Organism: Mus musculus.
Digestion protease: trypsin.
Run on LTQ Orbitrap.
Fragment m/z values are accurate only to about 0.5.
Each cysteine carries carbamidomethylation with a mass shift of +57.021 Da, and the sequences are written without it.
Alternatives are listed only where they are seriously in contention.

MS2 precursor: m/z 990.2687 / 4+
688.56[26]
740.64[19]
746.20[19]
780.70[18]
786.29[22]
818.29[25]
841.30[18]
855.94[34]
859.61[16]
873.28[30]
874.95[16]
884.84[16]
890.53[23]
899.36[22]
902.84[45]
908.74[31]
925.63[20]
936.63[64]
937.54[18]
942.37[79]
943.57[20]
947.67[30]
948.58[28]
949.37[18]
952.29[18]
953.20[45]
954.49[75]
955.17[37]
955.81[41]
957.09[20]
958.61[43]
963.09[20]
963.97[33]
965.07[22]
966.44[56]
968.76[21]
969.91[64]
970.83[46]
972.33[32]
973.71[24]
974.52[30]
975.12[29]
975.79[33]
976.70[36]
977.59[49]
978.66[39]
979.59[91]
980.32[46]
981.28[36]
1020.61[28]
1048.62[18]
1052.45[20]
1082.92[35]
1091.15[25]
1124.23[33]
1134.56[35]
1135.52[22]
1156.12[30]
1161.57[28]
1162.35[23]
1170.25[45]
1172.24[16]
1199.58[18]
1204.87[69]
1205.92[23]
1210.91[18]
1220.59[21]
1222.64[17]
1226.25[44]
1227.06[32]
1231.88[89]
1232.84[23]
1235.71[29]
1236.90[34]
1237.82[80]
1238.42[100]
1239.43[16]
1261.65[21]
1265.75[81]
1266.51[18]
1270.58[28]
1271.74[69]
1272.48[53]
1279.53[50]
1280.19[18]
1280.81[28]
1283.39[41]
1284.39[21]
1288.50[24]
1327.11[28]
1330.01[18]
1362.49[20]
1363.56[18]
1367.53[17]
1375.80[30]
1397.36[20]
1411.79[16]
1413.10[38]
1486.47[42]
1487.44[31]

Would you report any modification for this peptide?
Yes, the peptide bears oxidation on M26.

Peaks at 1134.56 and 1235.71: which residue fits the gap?
The two peaks differ by 101.15; this matches threonine (T), residue mass 101.05.

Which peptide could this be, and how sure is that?
- GFKDQIYDIFQKLNSNTQVVLLSATM[+15.9949]PSDVLEVTK - 99%

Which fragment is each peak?
688.56 is y6+ | 855.94 is b14++ or b22+++ | 890.53 is y8+ | 973.71 is y18++ | 1134.56 is y10+ | 1135.52 is y10+ M+1 | 1170.25 is b20++ | 1235.71 is y11+ | 1238.42 is y23++ | 1283.39 is b22++ | 1362.49 is b24++ | 1413.10 is b25++ | 1486.47 is b26++